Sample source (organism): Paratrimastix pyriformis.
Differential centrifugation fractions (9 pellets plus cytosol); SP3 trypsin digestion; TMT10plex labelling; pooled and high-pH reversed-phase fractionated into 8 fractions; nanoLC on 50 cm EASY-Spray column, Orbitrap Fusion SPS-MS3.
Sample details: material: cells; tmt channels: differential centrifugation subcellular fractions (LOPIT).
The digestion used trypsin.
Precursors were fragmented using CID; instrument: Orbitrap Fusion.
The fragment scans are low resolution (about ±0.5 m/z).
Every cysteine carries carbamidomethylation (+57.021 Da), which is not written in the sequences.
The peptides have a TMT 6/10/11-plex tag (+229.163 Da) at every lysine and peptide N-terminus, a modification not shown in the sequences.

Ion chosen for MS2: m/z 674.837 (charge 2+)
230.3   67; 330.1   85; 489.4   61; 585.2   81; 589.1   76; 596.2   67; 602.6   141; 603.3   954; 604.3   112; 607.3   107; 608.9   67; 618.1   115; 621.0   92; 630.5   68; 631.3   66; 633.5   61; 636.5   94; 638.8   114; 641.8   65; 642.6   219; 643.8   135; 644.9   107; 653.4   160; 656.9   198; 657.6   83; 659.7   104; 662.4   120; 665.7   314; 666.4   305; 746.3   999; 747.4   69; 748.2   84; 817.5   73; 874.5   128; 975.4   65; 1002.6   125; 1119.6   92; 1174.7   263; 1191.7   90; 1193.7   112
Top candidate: GSSLGDAGGAGDR, probability 99%
Calculated mass: 1347.6582 Da | Intensity explained: 52% | Bonds covered: 6 of 12 | Source protein: Cell division control protein 48 E (PAPYR_6990, A0ABQ8UE22) | Protein's organism: Paratrimastix pyriformis
Fragment matches: 603.3 y7, 975.4 y11, 746.3 b6, 817.5 b7 +A, 874.5 b8 +G, 1002.6 b10 +GA, 1174.7 b12 +GD, 330.1 y3-NH3, 585.2 y7-H2O, 665.7 precursor-H2O(2+), 604.3 y7 M+1, 747.4 b6 M+1